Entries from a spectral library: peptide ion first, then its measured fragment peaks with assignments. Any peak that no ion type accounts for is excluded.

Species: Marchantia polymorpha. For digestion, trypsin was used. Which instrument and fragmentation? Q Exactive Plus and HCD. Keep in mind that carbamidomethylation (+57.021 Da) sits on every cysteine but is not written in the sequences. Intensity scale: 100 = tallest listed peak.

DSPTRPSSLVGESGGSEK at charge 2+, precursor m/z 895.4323
129.10 9 y(1)-H2O
130.09 5 y(1)-NH3
147.11 12 y(1)
258.14 7 y(2)-H2O
276.15 4 y(2)
363.19 4 y(3)
420.21 5 y(4)
477.23 7 y(5)
557.27 6 b(5)
564.26 18 y(6)
750.32 18 y(8)
785.89 5 y(16)-NH3++
794.40 14 y(16)++
828.91 8 y(17)-H2O++
837.92 100 y(17)++
849.40 5 y(9)
886.43 34 parent-H2O++
941.47 7 b(9)
1040.52 16 b(10)
1233.59 12 y(13)
1313.64 4 b(13)
1427.66 5 b(15)
1643.74 8 b(17)
Est. probability: 0.99

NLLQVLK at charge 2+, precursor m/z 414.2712
101.07 4 imm(Q)
129.10 21 y(1)-H2O
130.09 12 y(1)-NH3
147.11 25 y(1)
185.16 5 VL-CO internal
200.14 100 a(2)
213.16 3 VL internal
228.13 18 b(2)
242.15 24 LQ internal
242.19 3 y(2)-H2O
244.16 3 y(4)++
260.20 22 y(2)
300.71 2 y(5)++
341.22 30 b(3)
355.23 4 LLQ internal
357.25 3 y(6)++
359.26 16 y(3)
454.30 5 LLQV internal
469.31 6 y(4)-H2O
470.30 16 y(4)-NH3
487.32 23 y(4)
600.41 58 y(5)
713.49 7 y(6)
Est. probability: 0.99

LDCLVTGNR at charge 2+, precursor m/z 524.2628
131.08 6 TG-CO internal
133.04 37 imm(C(cam))
141.07 5 TG-H2O internal
159.08 5 TG internal
175.12 22 y(1)
201.12 36 a(2)
229.12 25 b(2)
246.13 26 CL-CO internal
274.12 17 CL internal
276.06 13 DC internal
346.18 21 y(3)
361.15 5 a(3)
373.19 6 CLV internal
389.15 48 b(3)
401.20 4 y(7)-H2O++
410.21 8 y(7)++
430.20 6 y(4)-NH3
447.23 85 y(4)
546.30 100 y(5)
659.38 47 y(6)
819.41 47 y(7)
934.44 37 y(8)
Est. probability: 0.90